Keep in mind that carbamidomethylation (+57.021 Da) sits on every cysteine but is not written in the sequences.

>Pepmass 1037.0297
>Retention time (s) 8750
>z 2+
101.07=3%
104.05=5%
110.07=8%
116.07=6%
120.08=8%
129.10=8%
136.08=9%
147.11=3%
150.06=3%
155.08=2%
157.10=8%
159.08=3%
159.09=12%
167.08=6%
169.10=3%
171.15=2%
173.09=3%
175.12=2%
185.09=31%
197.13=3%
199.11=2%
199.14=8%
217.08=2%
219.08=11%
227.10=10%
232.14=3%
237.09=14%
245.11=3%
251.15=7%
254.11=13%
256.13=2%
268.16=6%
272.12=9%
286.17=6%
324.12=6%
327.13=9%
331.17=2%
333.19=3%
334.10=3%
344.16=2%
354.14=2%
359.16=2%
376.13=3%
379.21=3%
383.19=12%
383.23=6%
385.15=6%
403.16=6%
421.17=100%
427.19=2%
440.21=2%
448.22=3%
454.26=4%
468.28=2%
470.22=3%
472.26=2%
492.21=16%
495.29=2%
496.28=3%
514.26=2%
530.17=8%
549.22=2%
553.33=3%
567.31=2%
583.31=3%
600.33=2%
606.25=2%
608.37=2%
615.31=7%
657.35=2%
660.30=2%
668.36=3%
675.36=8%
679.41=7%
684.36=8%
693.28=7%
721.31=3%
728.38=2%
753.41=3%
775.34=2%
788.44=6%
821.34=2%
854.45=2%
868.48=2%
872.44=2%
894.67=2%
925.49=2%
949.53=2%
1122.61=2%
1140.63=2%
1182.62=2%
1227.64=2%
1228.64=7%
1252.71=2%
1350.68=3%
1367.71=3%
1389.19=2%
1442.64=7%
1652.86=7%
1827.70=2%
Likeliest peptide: VVSPGIDLSGLTLQSNAPSSM 99%
Theoretical neutral mass: 2072.0460 Da
Error: -0.5 ppm
Bond coverage: 15 of 20
Order taken from the database: G5-I6, L8-S9, L11-L13
Assignments: immonium Q = 101.07, immonium M = 104.05, y1 = 150.06, a2 = 171.15, b2 = 199.14, y2-H2O = 219.08, y2 = 237.09, internal PSS-H2O = 254.11, internal APS = 256.13, b3-H2O = 268.16, internal PSS = 272.12, b3 = 286.17, y3 = 324.12, internal PGID = 383.19, b4 = 383.23, y4-H2O = 403.16, y4 = 421.17, y5 = 492.21, internal PGIDL = 496.28, b6 = 553.33, internal PGIDLS = 583.31, y6 = 606.25, b7 = 668.36, y7 = 693.28, y8 = 821.34, b9 = 868.48, b10 = 925.49, b13 = 1252.71

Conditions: Organism of origin: Homo sapiens. Sample conditions: method: strong cation exchange fractionation; extract: strong cation exchange peptide fraction; fraction: SCX fraction 2. Acquired with HCD fragmentation.